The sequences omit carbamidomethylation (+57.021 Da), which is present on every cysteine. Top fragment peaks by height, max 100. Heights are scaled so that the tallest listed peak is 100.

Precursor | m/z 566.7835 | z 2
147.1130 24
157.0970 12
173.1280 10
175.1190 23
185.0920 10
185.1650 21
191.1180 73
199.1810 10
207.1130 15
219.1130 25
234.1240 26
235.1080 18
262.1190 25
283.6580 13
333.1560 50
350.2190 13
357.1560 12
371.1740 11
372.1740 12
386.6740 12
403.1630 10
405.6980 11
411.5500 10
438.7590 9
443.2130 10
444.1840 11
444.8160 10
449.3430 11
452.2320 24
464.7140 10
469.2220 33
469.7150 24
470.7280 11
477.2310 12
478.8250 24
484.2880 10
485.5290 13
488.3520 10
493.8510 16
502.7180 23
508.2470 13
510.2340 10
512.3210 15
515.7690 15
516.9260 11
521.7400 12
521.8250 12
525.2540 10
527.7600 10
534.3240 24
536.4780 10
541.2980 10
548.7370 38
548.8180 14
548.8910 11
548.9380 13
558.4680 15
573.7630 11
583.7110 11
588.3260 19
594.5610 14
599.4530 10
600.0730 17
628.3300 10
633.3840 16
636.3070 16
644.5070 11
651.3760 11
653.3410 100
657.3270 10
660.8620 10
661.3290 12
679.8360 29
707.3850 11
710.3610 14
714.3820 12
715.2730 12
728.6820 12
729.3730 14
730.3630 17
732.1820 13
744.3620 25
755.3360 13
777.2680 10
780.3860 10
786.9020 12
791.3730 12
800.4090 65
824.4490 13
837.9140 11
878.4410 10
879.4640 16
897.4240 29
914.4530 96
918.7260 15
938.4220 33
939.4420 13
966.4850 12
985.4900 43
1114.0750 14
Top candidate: FANFSPFFR [very high]
PTMs: none | Intensity explained: 30% | Bond coverage: 6 of 8 | Protein: Uncharacterized protein (TGME49_280590, A0A125YM71)
Peak annotations: 175.1190 [y1]; 191.1180 [a2]; 219.1130 [b2]; 283.6580 [y4++]; 333.1560 [b3]; 452.2320 [y3-NH3]; 653.3410 [y5]; 800.4090 [y6]; 897.4240 [y7-NH3]; 914.4530 [y7]; 985.4900 [y8]

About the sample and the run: Organism(s): Toxoplasma gondii ME49. Experimental condition: extract: streptavidin enrichment of biotinylated proteins, in-gel tryptic digest. The enzyme used for digestion was trypsin.